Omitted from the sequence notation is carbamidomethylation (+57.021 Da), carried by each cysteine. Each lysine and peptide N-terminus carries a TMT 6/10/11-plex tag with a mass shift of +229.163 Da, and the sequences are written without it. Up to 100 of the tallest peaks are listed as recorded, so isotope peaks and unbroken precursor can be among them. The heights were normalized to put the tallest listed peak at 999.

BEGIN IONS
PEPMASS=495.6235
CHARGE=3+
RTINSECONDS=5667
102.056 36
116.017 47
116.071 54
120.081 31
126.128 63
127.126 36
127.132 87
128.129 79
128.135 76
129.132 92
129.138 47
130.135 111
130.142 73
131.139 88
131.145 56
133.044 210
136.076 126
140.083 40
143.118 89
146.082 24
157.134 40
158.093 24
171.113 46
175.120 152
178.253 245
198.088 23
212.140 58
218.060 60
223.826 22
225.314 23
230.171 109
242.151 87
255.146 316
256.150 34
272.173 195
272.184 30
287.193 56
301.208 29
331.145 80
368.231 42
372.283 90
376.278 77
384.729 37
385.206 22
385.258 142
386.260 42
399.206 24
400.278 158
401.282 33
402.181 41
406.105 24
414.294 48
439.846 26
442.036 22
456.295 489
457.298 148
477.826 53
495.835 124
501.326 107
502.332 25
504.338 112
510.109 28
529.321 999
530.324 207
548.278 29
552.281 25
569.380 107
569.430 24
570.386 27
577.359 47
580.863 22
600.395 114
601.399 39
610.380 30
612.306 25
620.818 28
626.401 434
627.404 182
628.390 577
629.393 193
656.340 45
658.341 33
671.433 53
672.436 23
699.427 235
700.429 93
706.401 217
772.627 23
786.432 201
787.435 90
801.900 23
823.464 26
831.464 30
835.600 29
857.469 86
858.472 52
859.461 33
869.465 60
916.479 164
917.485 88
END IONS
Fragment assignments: y1 +R 175.12; y2 +P 272.17; y3 +L 385.26; y4 +A 456.30; y5 +L 569.38; y6 +G 626.40; y7 +C 786.43; y8 +A 857.47; b1 +G 287.19; b2 +I 400.28; b3 +E 529.32; b4 +V 628.39; b5 +A 699.43; b6 +C 859.46; b7 +G 916.48; y1-NH3 158.09; y2-NH3 255.15; y3-NH3 368.23; y7-NH3^2 385.21; b4-H2O 610.38; a2 372.28; a3 501.33; a4 600.40; a5 671.43; a6 831.46; int. VA-CO 143.12; int. VA 171.11; int. CG 218.06; int. GLA 242.15; int. VAC 331.15; int. ACGL 402.18; imm. E 102.06; imm. C(cam) 133.04; cleaved tag 230.17; tag reporter 126.13; tag reporter 127.13; tag reporter 127.13; tag reporter 128.13; tag reporter 128.14; tag reporter 129.13; tag reporter 129.14; tag reporter 130.14; tag reporter 130.14; tag reporter 131.14; tag reporter 131.15; y2-NH3+i 256.15; y3+i 386.26; b2+i 401.28; y4+i 457.30; a3+i 502.33; b3+i 530.32; y5+i 570.39; a4+i 601.40; y6+i 627.40; b4+i 629.39; a5+i 672.44; b5+i 700.43; y7+i 787.44; y8+i 858.47; b7+i 917.49
Assignment: GIEVACGLALPR, 0.99
Mods: only the fixed ones
Calculated monoisotopic mass: 1483.8384 Da
Intensity explained: 79%
Precursor neutral mass: 1483.849 Da
Residues whose order the peaks leave open: none

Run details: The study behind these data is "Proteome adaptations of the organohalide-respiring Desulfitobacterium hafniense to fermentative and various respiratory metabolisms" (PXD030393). organism=Desulfitobacterium hafniense DCB-2. Experimental condition: strain: DCB-2; material: cells; extract: OFF-Gel peptide fraction; fraction: 08. Protease used: trypsin. Instrument used: Orbitrap Fusion Lumos. Fragmentation used: HCD.